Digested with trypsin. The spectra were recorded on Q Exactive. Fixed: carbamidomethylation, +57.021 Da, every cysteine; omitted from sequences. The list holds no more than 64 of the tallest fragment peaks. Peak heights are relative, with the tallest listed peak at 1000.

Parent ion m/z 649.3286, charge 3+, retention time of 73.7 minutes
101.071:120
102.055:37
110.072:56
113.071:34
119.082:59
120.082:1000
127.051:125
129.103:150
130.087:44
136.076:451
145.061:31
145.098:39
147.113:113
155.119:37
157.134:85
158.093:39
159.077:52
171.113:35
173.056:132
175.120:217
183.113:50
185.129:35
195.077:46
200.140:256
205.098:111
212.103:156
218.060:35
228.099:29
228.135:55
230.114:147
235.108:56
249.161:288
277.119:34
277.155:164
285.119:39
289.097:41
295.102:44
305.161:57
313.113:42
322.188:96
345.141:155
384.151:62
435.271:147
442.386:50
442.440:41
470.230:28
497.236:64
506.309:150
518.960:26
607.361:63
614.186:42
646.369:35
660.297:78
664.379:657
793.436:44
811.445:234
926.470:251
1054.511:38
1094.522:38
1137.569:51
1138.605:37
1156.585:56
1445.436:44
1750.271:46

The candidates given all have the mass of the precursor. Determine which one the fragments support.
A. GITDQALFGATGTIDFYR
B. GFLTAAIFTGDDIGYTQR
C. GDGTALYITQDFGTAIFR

Result: C, GDGTALYITQDFGTAIFR. Counting the matched b and y ions gives 2 for A, 2 for B and 9 for C.

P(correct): 99%
Fragment assignments:
120.082 imm(F)
664.379 y6
136.076 imm(Y)
249.161 LY-CO internal
926.470 y8
811.445 y7
175.120 y1
277.155 LY internal
212.103 TQ-H2O internal
345.141 TQD internal
506.309 y4
230.114 TQ internal
435.271 y3
173.056 b2
101.071 imm(Q)
205.098 FG internal
322.188 y2
157.134 AL-CO internal
660.297 b7-H2O
497.236 b6-H2O
607.361 y5
384.151 b5-H2O
305.161 y2-NH3
159.077 GT internal
1137.569 y10-H2O
793.436 y7-H2O
313.113 b4-H2O
158.093 y1-NH3
185.129 AL internal
646.369 y6-H2O
145.061 a2